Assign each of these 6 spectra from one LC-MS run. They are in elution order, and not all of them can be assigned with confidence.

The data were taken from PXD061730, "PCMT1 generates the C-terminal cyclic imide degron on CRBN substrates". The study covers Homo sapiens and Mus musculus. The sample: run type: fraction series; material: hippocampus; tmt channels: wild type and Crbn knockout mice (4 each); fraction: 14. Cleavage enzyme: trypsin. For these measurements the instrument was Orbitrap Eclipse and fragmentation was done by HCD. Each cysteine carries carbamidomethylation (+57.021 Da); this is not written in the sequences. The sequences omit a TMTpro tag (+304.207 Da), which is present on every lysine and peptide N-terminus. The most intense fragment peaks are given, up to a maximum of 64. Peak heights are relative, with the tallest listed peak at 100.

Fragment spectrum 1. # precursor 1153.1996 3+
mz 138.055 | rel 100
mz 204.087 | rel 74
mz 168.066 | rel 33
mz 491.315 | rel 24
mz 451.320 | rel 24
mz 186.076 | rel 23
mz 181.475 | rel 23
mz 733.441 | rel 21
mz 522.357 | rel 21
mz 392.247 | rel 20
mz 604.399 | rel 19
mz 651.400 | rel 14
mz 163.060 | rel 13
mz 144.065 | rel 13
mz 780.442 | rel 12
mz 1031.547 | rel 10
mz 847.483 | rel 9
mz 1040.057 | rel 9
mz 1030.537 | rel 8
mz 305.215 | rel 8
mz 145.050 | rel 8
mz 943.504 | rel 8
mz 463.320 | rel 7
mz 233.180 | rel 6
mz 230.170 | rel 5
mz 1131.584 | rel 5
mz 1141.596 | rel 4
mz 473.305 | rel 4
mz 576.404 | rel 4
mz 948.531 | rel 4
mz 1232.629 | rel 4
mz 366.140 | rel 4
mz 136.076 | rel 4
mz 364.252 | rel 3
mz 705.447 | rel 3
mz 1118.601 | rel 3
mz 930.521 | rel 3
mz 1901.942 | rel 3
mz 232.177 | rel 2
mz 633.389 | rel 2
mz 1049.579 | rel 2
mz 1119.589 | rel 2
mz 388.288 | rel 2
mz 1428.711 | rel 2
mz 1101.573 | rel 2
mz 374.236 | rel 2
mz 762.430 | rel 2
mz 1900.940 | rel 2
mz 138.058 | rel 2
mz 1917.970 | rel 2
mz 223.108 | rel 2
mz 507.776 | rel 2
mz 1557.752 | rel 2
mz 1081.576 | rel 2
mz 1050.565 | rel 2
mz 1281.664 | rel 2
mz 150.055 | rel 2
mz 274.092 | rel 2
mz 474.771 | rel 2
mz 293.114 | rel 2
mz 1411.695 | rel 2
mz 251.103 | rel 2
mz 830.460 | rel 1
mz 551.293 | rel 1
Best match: SVLEN[+1378.4757]TTSYEEAK
Probability: 0.90
Elemental formula: C130[13C]14H235N19[15N]4O72 | Share of listed intensity explained: 86% | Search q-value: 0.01 | Organism: Mus musculus | Measured neutral mass: 3456.577 Da
Identified fragments: 451.320 [y1] | 522.357 [y2] | 651.400 [y3] | 780.442 [y4] | 943.504 [y5] | 1030.537 [y6] | 1131.584 [y7] | 1232.629 [y8] | 392.247 [b1] | 491.315 [b2] | 604.399 [b3] | 733.441 [b4] | 847.483 [b5] | 948.531 [b6] | 1049.579 [b7] | 1428.711 [b10] | 1557.752 [b11] | 633.389 [y3-18] | 762.430 [y4-18] | 473.305 [b2-18] | 830.460 [b5-17] | 930.521 [b6-18] | 1118.601 [b8-18] | 1119.589 [b8-17] | 1281.664 [b9-18] | 1411.695 [b10-17] | 364.252 [a1] | 463.320 [a2] | 576.404 [a3] | 705.447 [a4] | 138.055 [HexNAc fragment] | 144.065 [HexNAc fragment] | 168.066 [HexNAc-2H2O] | 186.076 [HexNAc-H2O] | 204.087 [HexNAc] | 366.140 [HexHexNAc] | 1040.057 [Y0^2] | 1141.596 [Y1^2] | 223.108 [int. SY-28] | 251.103 [int. SY] | 293.114 [int. YE] | 136.076 [immonium Y] | 305.215 [tag ion] | 1031.547 [y6 isotope]

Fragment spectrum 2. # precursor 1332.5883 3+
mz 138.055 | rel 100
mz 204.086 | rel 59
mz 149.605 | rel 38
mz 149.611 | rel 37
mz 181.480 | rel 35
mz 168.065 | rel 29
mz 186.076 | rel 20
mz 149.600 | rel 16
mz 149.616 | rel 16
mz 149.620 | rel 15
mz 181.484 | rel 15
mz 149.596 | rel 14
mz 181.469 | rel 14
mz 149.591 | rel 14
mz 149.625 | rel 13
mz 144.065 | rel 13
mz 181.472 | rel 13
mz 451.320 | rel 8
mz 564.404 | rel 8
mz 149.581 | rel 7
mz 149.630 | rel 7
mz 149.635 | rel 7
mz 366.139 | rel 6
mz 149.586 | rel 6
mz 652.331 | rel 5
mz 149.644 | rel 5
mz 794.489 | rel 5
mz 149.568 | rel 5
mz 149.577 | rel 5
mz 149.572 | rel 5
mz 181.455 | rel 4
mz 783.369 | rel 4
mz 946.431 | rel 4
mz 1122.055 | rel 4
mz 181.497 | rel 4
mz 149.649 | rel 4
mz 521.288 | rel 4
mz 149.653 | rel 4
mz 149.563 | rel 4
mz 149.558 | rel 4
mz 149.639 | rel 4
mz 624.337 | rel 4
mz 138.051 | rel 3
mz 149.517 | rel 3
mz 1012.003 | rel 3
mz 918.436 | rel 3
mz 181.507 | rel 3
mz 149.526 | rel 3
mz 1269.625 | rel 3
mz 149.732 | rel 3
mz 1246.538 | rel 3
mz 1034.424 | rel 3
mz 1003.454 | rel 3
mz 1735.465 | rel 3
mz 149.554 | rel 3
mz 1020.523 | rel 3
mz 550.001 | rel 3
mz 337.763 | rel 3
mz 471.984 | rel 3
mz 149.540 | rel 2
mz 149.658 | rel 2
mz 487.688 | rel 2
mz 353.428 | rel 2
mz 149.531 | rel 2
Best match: SEMMYGNETELK, glycosylated (about 1956 Da of glycan, composition uncertain)
Probability: 0.90
Measured neutral mass: 3994.743 Da
Identified fragments: 451.320 [y1] | 564.404 [y2] | 794.489 [y4] | 521.288 [b2] | 652.331 [b3] | 783.369 [b4] | 946.431 [b5] | 1003.454 [b6] | 1246.538 [b8] | 624.337 [a3] | 918.436 [a5] | 138.055 [HexNAc fragment] | 144.065 [HexNAc fragment] | 168.065 [HexNAc-2H2O] | 186.076 [HexNAc-H2O] | 204.086 [HexNAc] | 366.139 [HexHexNAc] | 1020.523 [Y0^2] | 1122.055 [Y1^2]

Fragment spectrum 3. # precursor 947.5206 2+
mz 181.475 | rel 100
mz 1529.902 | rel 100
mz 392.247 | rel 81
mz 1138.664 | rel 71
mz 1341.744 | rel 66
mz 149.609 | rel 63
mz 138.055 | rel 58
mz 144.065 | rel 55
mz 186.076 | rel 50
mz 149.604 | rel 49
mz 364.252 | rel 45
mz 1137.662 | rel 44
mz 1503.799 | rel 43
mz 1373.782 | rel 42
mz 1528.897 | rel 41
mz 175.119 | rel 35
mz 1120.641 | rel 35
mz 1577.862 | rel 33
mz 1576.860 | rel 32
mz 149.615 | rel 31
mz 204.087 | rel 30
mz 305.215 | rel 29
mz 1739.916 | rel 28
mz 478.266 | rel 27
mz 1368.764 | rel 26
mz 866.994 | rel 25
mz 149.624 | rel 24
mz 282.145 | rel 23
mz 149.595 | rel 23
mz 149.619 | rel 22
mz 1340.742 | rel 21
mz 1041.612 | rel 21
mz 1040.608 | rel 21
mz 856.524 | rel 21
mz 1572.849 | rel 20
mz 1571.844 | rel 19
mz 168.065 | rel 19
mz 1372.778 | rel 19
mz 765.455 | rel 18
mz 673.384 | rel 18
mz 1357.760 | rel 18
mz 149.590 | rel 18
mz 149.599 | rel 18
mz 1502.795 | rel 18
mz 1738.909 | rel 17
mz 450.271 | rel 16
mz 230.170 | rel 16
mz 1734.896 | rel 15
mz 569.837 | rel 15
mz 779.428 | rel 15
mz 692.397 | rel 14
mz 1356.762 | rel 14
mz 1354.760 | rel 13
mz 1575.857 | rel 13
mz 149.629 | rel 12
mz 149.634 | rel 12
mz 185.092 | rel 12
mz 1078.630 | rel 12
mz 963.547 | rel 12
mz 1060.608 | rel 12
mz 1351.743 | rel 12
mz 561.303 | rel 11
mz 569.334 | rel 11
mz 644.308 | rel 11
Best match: unassigned
Measured neutral mass: 1893.027 Da

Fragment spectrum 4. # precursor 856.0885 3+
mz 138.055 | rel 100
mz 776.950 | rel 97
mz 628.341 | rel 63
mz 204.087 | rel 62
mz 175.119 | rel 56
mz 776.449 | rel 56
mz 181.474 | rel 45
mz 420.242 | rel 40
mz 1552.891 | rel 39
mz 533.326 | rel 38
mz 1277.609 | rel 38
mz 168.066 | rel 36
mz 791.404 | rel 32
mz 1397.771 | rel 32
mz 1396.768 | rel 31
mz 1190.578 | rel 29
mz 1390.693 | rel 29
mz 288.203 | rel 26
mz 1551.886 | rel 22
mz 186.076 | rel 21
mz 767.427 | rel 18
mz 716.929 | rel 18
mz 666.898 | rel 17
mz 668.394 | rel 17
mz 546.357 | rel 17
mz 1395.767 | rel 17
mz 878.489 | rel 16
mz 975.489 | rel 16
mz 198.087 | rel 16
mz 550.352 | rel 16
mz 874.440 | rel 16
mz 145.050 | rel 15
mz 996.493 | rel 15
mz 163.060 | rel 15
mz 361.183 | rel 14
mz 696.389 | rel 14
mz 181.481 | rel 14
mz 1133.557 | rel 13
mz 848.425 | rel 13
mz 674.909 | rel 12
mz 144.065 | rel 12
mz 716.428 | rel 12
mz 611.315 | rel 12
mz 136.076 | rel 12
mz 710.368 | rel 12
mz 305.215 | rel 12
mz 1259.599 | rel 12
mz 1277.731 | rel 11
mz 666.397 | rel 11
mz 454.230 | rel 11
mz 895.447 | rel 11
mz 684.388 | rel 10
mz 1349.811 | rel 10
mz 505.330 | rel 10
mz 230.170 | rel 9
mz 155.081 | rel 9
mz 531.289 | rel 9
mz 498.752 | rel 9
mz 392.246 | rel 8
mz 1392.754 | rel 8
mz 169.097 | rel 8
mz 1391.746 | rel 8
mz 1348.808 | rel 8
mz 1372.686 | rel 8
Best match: NVTSILELR with an N-glycan of about 1216 Da, composition not settled, taking the precursor as the M+1 isotope peak
Probability: 0.90
Measured neutral mass: 2565.244 Da
Identified fragments: 175.119 [y1] | 288.203 [y2] | 138.055 [HexNAc fragment] | 144.065 [HexNAc fragment] | 168.066 [HexNAc-2H2O] | 186.076 [HexNAc-H2O] | 204.087 [HexNAc] | 674.909 [Y0^2] | 776.449 [Y1^2] | 1348.808 [Y0] | 1551.886 [Y1] | 305.215 [tag ion] | 776.950 [Y1^2 isotope] | 1349.811 [Y0 isotope] | 1552.891 [Y1 isotope]

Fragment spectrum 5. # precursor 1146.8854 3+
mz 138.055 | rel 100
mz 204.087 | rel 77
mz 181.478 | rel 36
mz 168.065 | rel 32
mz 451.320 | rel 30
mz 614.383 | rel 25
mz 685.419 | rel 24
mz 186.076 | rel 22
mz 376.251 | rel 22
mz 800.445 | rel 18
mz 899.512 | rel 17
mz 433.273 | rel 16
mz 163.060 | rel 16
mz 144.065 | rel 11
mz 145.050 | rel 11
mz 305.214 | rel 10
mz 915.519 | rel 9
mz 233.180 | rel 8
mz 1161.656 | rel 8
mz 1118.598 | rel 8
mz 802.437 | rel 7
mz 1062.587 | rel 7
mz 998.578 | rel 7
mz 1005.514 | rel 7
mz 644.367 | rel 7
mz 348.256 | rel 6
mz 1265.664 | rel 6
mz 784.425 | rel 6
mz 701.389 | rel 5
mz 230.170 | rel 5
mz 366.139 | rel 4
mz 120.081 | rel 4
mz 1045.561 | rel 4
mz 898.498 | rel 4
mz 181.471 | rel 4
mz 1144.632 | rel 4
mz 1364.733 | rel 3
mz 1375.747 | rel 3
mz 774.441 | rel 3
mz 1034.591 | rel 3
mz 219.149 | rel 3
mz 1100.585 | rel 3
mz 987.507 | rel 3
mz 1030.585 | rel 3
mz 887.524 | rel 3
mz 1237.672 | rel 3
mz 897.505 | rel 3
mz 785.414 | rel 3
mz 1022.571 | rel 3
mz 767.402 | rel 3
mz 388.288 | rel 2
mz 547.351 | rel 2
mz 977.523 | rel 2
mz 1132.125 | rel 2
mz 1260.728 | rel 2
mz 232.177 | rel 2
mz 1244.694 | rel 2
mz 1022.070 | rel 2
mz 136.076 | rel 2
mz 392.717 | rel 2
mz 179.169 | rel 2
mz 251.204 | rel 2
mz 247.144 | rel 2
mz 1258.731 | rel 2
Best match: AGPN[+1378.4757]GTLFVVDAYK
Probability: 0.90
Elemental formula: C135[13C]14H238N20[15N]4O66 | Share of listed intensity explained: 79% | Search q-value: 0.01 | Organism: Mus musculus | Measured neutral mass: 3437.634 Da
Identified fragments: 451.320 [y1] | 614.383 [y2] | 685.419 [y3] | 800.445 [y4] | 899.512 [y5] | 998.578 [y6] | 1258.731 [y8] | 376.251 [b1] | 433.273 [b2] | 644.367 [b4] | 701.389 [b5] | 802.437 [b6] | 915.519 [b7] | 1062.587 [b8] | 1161.656 [b9] | 1260.728 [b10] | 1375.747 [b11] | 784.425 [b6-18] | 785.414 [b6-17] | 897.505 [b7-18] | 898.498 [b7-17] | 1045.561 [b8-17] | 1144.632 [b9-17] | 348.256 [a1] | 774.441 [a6] | 887.524 [a7] | 1034.591 [a8] | 138.055 [HexNAc fragment] | 144.065 [HexNAc fragment] | 168.065 [HexNAc-2H2O] | 186.076 [HexNAc-H2O] | 204.087 [HexNAc] | 366.139 [HexHexNAc] | 1030.585 [Y0^2] | 1132.125 [Y1^2] | 219.149 [int. FV-28] | 247.144 [int. FV] | 120.081 [immonium F] | 136.076 [immonium Y] | 305.214 [tag ion]

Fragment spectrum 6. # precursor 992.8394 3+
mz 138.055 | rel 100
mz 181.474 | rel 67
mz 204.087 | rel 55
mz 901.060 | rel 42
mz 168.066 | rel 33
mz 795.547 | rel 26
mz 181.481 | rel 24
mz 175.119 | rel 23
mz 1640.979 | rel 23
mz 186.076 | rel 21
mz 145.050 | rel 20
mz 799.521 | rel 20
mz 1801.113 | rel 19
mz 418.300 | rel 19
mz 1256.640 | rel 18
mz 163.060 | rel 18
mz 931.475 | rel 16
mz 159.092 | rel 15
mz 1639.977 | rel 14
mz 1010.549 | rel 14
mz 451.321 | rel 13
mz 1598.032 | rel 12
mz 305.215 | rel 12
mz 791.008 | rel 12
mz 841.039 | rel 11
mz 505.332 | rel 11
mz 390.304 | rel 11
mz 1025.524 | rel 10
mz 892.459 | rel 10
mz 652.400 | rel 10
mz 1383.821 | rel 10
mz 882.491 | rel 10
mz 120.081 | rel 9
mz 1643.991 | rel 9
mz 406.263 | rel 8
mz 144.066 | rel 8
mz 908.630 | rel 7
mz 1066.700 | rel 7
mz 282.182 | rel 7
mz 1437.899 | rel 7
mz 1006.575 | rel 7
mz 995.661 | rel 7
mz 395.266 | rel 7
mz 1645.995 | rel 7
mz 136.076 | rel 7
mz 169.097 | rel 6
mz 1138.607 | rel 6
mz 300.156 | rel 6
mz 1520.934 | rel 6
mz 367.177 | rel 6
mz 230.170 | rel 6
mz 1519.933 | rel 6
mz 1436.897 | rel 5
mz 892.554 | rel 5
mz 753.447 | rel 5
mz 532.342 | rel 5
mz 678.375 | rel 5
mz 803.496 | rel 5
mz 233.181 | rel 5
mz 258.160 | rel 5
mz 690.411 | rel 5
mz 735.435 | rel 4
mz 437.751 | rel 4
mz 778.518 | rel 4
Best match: LN[+1378.4757]ASLPALLLIR
Probability: 0.90
Elemental formula: C120[13C]7H219N19[15N]2O58 | Share of listed intensity explained: 50% | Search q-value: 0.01 | Measured neutral mass: 2975.496 Da
Identified fragments: 175.119 [y1] | 795.547 [y7] | 908.630 [y8] | 995.661 [y9] | 1066.700 [y10] | 418.300 [b1] | 532.342 [b2] | 690.411 [b4] | 803.496 [b5] | 778.518 [y7-17] | 390.304 [a1] | 138.055 [HexNAc fragment] | 144.066 [HexNAc fragment] | 168.066 [HexNAc-2H2O] | 186.076 [HexNAc-H2O] | 204.087 [HexNAc] | 799.521 [Y0^2] | 901.060 [Y1^2] | 1598.032 [Y0] | 1801.113 [Y1] | 169.097 [int. PA] | 282.182 [int. LPA] | 395.266 [int. LPAL] | 305.215 [tag ion]